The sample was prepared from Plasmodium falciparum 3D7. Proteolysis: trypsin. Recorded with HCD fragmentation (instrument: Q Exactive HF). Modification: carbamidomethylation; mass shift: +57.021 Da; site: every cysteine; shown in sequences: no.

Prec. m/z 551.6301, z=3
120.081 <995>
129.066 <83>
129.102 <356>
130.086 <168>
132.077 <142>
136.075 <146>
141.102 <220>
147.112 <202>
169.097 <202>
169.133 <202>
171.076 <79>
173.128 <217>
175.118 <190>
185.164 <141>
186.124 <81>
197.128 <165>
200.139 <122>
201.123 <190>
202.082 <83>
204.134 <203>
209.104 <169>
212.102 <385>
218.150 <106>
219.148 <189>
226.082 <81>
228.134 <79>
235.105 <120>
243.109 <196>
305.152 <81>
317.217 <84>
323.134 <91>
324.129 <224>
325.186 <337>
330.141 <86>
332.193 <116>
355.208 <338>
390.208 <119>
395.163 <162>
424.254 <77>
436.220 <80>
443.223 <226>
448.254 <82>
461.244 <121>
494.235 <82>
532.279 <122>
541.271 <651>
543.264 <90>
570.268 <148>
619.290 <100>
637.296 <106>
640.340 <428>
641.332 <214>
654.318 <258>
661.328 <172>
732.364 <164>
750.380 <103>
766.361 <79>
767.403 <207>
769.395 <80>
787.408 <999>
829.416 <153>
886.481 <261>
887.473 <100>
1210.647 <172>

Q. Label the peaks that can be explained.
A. 120.081 immonium F, 129.102 y1-H2O, 130.086 y1-NH3, 147.112 y1, 173.128 a2, 200.139 y2-H2O, 201.123 b2, 202.082 internal-SN, 209.104 internal-HA, 212.102 internal-PN, 218.150 y2, 228.134 internal-NL, 243.109 internal-NQ, 324.129 internal-GEH, 325.186 internal-PNL, 330.141 internal-SNQ, 355.208 y3, 424.254 internal-PNLV, 443.223 b4, 541.271 y5, 637.296 b6-NH3, 640.340 y6, 654.318 b6, 750.380 b7-NH3, 767.403 b7, 769.395 y7-H2O, 787.408 y7, 886.481 y8, 1210.647 y11

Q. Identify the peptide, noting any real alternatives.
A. LSNQPNLVFVGEHAK
P(correct): 99%

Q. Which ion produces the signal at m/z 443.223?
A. Assignment for m/z 443.223: b4, i.e. the first 4 residues (LSNQ), charge 1+.

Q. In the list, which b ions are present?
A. b2, b4, b6 and b7.

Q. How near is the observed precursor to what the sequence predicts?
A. Calculated m/z: 551.6300; error: +0.2 ppm.

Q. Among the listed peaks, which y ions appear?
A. y1, y2, y3, y5, y6, y7, y8 and y11.